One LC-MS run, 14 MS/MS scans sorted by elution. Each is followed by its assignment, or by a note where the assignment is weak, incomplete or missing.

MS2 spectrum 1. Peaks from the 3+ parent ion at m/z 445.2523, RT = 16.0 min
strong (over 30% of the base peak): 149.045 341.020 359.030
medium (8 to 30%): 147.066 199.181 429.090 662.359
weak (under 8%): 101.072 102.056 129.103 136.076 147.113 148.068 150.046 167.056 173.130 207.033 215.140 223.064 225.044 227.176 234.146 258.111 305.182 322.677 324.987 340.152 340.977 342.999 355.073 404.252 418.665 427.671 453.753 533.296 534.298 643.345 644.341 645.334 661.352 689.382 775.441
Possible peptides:
#1 GKEIPYELEKK (0.90)
Mass error: +4.6 ppm
Bond coverage: 3 of 10
Taxon: Saccharomyces cerevisiae
Matched peaks: y1 +K (147.113), y3 +EK (404.252), y7^2+ (453.753), y1-H2O (129.103), imm E (102.056), imm Y (136.076)

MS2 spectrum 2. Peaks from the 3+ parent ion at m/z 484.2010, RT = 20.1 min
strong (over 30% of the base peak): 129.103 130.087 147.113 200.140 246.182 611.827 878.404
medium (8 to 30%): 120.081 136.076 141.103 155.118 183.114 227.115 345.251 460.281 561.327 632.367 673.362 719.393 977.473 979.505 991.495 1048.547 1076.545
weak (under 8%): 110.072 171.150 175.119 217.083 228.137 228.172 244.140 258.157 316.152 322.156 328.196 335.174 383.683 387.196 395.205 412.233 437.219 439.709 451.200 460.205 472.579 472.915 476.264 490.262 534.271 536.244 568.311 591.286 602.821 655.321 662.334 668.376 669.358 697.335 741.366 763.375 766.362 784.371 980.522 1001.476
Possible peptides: none found

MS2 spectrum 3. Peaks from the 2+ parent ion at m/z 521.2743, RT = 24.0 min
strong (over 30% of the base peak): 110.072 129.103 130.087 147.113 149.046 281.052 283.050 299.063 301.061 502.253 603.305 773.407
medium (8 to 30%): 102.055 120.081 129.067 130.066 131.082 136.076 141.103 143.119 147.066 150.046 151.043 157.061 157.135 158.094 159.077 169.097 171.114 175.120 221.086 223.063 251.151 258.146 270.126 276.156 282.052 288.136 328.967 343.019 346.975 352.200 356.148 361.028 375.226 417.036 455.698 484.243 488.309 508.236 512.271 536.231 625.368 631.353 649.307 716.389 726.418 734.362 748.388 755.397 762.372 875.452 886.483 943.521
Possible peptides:
#1 EWTHLVEK (0.99)
Mass error: +4.7 ppm
Bond coverage: 6 of 7
Taxon: Saccharomyces cerevisiae
Matched peaks: y1 +K (147.113), y2 +E (276.156), y3 +V (375.226), y4 +L (488.309), y5 +H (625.368), y6 +T (726.418), y1-H2O (129.103), y1-NH3 (130.087), y2-H2O (258.146), b4-H2O (536.231), b5-H2O (649.307), b6-H2O (748.388), a1 (102.055), a2 (288.136), precursor-H2O^2+ (512.271), int. THL (352.200), imm H (110.072)

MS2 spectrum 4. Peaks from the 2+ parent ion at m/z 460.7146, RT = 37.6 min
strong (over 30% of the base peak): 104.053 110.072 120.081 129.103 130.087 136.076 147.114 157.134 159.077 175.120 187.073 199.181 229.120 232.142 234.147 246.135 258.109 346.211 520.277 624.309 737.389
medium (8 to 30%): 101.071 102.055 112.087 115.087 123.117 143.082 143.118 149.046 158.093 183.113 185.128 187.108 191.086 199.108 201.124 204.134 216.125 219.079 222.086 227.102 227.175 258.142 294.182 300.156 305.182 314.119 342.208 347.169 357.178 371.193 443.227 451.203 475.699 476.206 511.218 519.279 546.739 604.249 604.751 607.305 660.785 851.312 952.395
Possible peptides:
#1 [-17.0265]-QAMSPEFK (0.98)
Mass error: +4.0 ppm
Bond coverage: 4 of 7
Taxon: Saccharomyces cerevisiae
Matched peaks: y1 +K (147.114), y2 +F (294.182), y4 +PE (520.277), y5 +S (607.305), b3 +[-17.0265]-QAM (314.119), y1-H2O (129.103), y1-NH3 (130.087), imm Q (101.071), imm E (102.055), imm M (104.053), imm F (120.081)

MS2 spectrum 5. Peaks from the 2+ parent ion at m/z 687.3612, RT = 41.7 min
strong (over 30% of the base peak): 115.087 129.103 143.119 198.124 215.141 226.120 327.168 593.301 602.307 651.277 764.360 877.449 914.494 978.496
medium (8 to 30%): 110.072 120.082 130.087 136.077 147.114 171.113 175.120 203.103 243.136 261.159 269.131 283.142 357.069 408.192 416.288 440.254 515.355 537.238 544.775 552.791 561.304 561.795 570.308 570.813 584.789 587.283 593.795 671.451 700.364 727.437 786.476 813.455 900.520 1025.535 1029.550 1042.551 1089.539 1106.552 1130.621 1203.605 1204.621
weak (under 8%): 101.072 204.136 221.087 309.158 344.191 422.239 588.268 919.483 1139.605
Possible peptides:
#1 GIPQTLLNEM[+15.9949]GGK (0.99)
Mass error: +4.2 ppm
Bond coverage: 11 of 12
Taxon: Saccharomyces cerevisiae
Matched peaks: y1 +K (147.114), y2 +G (204.136), y3 +G (261.159), y4 +M[+15.9949] (408.192), y5 +E (537.238), y6 +N (651.277), y7 +L (764.360), y8 +L (877.449), y9 +T (978.496), y10 +Q (1106.552), y11 +P (1203.605), y11^2+ (602.307), b2 +GI (171.113), y1-H2O (129.103), y1-NH3 (130.087), y4-CH4SO (344.191), y6-CH4SO (587.283), y7-CH4SO (700.364), y9-CH4SO (914.494), y10-CH4SO (1042.551), y10-NH3 (1089.539), y10-H2O^2+ (544.775), y11-CH4SO (1139.605), y11-CH4SO^2+ (570.308), y11-H2O^2+ (593.301), y11-NH3^2+ (593.795), a2 (143.119), int. PQ-CO (198.124), int. TL (215.141), int. PQ (226.120), int. PQT-H2O (309.158), int. PQT (327.168), int. IPQT (440.254), imm Q (101.072), y11-CH4SO^2+ M+1 (570.813)
Further peaks fit a co-eluting peptide: LETENDGVVGLVK (2+), giving b2 (243.136), y4 (416.288), y5 (515.355), y7 (671.451), y8 (786.476), y9 (900.520)

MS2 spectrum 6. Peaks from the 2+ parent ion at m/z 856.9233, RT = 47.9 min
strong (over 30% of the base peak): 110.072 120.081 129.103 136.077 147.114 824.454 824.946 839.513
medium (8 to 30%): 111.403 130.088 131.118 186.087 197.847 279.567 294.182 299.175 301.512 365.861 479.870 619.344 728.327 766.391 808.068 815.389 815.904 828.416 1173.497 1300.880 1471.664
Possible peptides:
#1 KLNALNAEMSESMFK (0.90)
Mass error: +2.8 ppm
Bond coverage: 5 of 14
Taxon: Saccharomyces cerevisiae
Matched peaks: y1 +K (147.114), y2 +F (294.182), y6 (728.327), y10 (1173.497), y13 +NAL (1471.664), y1-H2O (129.103), y1-NH3 (130.088), int. LNA (299.175), imm F (120.081)

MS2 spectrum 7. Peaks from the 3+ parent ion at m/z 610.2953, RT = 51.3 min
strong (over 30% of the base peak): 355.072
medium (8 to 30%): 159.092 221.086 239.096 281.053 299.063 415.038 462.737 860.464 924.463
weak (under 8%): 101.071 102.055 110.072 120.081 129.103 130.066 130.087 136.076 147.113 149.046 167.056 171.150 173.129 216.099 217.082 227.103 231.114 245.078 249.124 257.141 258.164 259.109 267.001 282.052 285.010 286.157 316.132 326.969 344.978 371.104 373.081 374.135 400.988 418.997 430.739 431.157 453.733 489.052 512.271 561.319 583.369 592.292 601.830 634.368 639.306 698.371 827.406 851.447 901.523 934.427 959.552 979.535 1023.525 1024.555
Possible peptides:
#1 EFDEWVVPEHM[+15.9949]LGPK (0.90)
Mass error: +7.6 ppm
Bond coverage: 5 of 14
Taxon: Saccharomyces cerevisiae
Matched peaks: y1 +K (147.113), y6 (698.371), y7 +E (827.406), y8 +P (924.463), y8^2+ (462.737), y9 +V (1023.525), y9^2+ (512.271), y1-H2O (129.103), y1-NH3 (130.087), y6-CH4SO (634.368), y8-CH4SO (860.464), y8-CH4SO^2+ (430.739), y8-H2O^2+ (453.733), b2-H2O (259.109), b3-H2O (374.135), a1 (102.055), a2 (249.124), int. DEW (431.157), imm H (110.072), imm F (120.081), imm W (159.092)

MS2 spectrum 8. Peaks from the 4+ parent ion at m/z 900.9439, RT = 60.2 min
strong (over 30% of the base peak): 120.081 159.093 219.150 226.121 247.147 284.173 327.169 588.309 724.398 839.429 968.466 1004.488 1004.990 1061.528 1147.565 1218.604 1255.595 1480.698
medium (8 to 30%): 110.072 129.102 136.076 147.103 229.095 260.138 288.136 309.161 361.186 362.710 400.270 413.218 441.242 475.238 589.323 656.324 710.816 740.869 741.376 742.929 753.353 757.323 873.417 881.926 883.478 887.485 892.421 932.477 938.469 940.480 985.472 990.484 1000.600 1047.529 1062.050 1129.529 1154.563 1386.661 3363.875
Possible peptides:
#1 FVNNIFPYHGYIHNYGAIPQTWEDPTIEHK (0.90)
Mass error: +5.6 ppm
Bond coverage: 13 of 29
Taxon: Saccharomyces cerevisiae
Matched peaks: y2 +HK (284.173), y3 +E (413.218), y6 +PTI (724.398), y6^2+ (362.710), y7 +D (839.429), y8 +E (968.466), y9 +W (1154.563), y10 +T (1255.595), y12 +PQ (1480.698), y12^2+ (740.869), b2 +FV (247.147), b3 +N (361.186), b4 +N (475.238), b5 +I (588.309), b17^2+ (1004.488), y1-H2O (129.102), a2 (219.150), int. PQ (226.121), int. NN (229.095), int. TW (288.136), int. PQT (327.169), int. PQTWED (757.323), imm H (110.072), imm F (120.081), imm Y (136.076), imm W (159.093), y12^2+ M+1 (741.376), b17^2+ M+1 (1004.990)

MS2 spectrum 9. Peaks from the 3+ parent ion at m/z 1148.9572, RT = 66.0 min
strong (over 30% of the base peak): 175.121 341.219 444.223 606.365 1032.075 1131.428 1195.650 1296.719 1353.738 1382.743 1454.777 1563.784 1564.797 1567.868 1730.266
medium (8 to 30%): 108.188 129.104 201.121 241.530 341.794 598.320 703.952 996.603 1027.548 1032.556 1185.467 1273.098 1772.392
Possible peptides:
#1 ILQHISTM[+15.9949]ISLEPGDIILTGTPAGVGELKPGDR (0.90)
Mass error: +4.7 ppm
Bond coverage: 9 of 32
Taxon: Saccharomyces cerevisiae
Matched peaks: y1 +R (175.121), y4 +PGD (444.223), y10 (1027.548), y12 +PA (1195.650), y12^2+ (598.320), y13 +T (1296.719), y14 +G (1353.738), y15 +T (1454.777), y16 +L (1567.868), y21^2+ (1032.075), b12 (1382.743)

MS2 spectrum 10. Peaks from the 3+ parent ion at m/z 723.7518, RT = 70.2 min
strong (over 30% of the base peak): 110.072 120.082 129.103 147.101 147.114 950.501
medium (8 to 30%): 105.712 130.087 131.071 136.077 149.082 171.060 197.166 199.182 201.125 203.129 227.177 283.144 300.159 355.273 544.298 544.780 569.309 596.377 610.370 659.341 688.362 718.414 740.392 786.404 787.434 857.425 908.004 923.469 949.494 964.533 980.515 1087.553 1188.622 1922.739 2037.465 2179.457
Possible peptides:
#1 KLIIDLATLTHYVSGPNSVK (0.90)
Mass error: +6.0 ppm
Bond coverage: 9 of 19
Taxon: Saccharomyces cerevisiae
Matched peaks: y1 +K (147.114), y5 (544.298), y7 +SG (688.362), y8 +V (787.434), y9 +Y (950.501), y10 +H (1087.553), y11 +T (1188.622), y17^2+ (908.004), y18^2+ +I (964.533), b3 +KLI (355.273), b11^2+ (610.370), y1-H2O (129.103), y1-NH3 (130.087), int. DLA (300.159), imm H (110.072), imm Y (136.077)

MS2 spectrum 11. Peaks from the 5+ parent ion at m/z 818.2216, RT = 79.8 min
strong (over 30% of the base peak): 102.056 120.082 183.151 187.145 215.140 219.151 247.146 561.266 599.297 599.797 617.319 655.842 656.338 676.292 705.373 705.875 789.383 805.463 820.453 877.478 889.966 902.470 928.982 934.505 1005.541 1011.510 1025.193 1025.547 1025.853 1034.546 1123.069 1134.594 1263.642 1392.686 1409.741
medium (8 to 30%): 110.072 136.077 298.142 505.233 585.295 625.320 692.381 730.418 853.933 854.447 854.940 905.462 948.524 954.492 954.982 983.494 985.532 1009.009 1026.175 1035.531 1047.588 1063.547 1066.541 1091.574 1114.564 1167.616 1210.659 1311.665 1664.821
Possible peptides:
#1 FSGGSHGFLIGHIVPEAAEGGPIGLVRDGDEIIIDADNNK (0.90)
Mass error: +6.6 ppm
Bond coverage: 11 of 39
Taxon: Saccharomyces cerevisiae
Matched peaks: y5 (561.266), y6 +D (676.292), y7 +I (789.383), y8 +I (902.470), y17^2+ (928.982), y18^2+ +I (985.532), y31^3+ (1066.541), b12^2+ (599.297), b13^2+ +I (655.842), b14 +V (1409.741), b14^2+ (705.373), b17^2+ +PEA (853.933), y19-NH3^2+ (1025.547), int. PEA (298.142), imm E (102.056), imm H (110.072), imm F (120.082), b12^2+ M+1 (599.797), b14^2+ M+1 (705.875)

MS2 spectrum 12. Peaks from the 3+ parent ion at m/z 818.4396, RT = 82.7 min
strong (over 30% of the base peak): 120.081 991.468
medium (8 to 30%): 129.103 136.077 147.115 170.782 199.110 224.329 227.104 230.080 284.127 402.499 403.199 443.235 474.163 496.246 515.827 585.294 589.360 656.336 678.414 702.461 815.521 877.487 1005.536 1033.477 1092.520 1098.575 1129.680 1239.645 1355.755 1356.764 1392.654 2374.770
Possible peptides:
#1 [-17.0265]-QAFLADQNKVPENEAILLDTLK (0.60)
#2 something unlisted (0.40)
Matched peaks: y1 +K (147.115), y5 (589.360), y6 +L (702.461), y7 +I (815.521), y10 +NEA (1129.680), y12 +PE (1355.755), b4 (443.235), b10 (1098.575), y1-H2O (129.103), imm F (120.081), y12 M+1 (1356.764)

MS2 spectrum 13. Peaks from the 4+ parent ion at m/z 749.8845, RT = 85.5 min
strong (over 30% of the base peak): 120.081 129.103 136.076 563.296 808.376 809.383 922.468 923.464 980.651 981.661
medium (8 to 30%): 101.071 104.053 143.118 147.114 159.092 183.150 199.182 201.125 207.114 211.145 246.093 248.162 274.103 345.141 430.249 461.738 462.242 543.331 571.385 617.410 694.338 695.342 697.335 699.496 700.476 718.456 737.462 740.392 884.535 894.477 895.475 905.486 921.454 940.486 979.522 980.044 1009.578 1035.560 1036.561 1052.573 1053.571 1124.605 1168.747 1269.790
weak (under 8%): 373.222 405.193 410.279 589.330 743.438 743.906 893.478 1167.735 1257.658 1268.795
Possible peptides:
#1 GLKPIVEFMSFNFSM[+15.9949]QAIDHVVNSAAK (0.50)
#2 GLKPIVEFM[+15.9949]SFNFSMQAIDHVVNSAAK (0.40)
Taxon: Saccharomyces cerevisiae
Matched peaks (best match): y1 +K (147.114), y6 (589.330), y9 +DHV (940.486), y10 +I (1053.571), y11 +A (1124.605), b7 (737.462), b8 +F (884.535), y1-H2O (129.103), y2-NH3 (201.125), y9-H2O (922.468), y9-NH3 (923.464), y9-H2O^2+ (461.738), y9-NH3^2+ (462.242), y10-H2O (1035.560), y10-NH3 (1036.561), a2 (143.118), imm Q (101.071), imm M (104.053), imm F (120.081)

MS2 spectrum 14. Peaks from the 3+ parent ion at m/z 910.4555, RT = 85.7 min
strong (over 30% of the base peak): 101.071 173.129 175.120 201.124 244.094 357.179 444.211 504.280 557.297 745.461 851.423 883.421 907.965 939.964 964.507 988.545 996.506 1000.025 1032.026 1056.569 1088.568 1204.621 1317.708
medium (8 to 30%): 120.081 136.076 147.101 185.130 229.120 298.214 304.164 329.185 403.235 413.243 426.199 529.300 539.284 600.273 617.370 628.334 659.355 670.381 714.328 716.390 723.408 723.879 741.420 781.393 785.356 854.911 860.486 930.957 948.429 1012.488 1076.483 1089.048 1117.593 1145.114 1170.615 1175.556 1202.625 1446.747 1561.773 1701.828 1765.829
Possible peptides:
#1 AGDWVAISGAAGGLGSLAVQYATAM[+15.9949]GYR (0.90)
Mass error: +6.1 ppm
Bond coverage: 6 of 27
Taxon: Saccharomyces cerevisiae
Matched peaks: y1 +R (175.120), y6 (714.328), y8 +YA (948.429), y9 +Q (1076.483), y10 +V (1175.556), b3 +AGD (244.094), y9-CH4SO (1012.488), a2 (101.071), imm Y (136.076)

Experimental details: This sample is of Saccharomyces cerevisiae origin. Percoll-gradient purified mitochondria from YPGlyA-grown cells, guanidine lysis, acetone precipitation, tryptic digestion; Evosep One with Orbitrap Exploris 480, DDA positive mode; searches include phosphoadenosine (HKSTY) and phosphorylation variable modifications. Recorded for this sample: material: mitochondria; genotype: fmp40 deletion; method: Orbitrap Exploris 480, DDA positive mode. Protein cleavage by trypsin. The data were collected using HCD fragmentation.